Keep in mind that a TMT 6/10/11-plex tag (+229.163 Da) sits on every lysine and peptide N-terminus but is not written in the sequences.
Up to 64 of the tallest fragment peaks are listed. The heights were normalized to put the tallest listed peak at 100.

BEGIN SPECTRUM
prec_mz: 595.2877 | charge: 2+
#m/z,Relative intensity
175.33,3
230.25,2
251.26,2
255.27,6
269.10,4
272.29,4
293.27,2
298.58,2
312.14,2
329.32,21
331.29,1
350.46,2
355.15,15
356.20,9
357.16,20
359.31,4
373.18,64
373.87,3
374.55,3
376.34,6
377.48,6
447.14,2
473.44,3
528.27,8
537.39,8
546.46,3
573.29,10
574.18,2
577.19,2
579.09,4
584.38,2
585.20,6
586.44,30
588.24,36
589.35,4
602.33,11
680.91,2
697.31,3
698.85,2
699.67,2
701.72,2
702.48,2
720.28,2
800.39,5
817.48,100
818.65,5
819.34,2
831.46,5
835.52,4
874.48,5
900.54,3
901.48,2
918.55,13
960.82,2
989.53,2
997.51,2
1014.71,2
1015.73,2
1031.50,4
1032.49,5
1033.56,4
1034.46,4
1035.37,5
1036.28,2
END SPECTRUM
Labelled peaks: y1 +R at 175.33; y2 +P at 272.29; y3 +T at 373.18; y5 +ND at 602.33; y7 +ND at 831.46; b1 +E at 359.31; b2 +N at 473.44; b3 +D at 588.24; b5 +ND at 817.48; b6 +T at 918.55; y2-17 at 255.27; y3-18 at 355.15; b5-17 at 800.39; b6-18 at 900.54; precursor-18^2 at 586.44; b3 M+1 at 589.35; b5 M+1 at 818.65
Sequence: ENDNDTPR, probability 99%
PTMs: only the fixed ones; Mass error: +2.9 ppm; Backbone bonds with an ion: 6 of 7; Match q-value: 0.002; Protein match: Proteasome subunit alpha type-1 (Prosalpha6, P12881); Location: 241-248; Taxon: Drosophila melanogaster; Order not shown by the fragments: N4-D5

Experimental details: The sample originates from Drosophila melanogaster. Conditions of this sample: material: mature oocytes and activated unfertilized eggs (mixed in TMT set); extract: global proteome (high-pH reversed-phase fractions combined); mixed conditions: control and calcineurin-perturbed germline, oocyte and activated egg. Peptides were generated by digestion with trypsin. Acquired on Orbitrap Fusion. The fragment scans are low resolution (about ±0.5 m/z).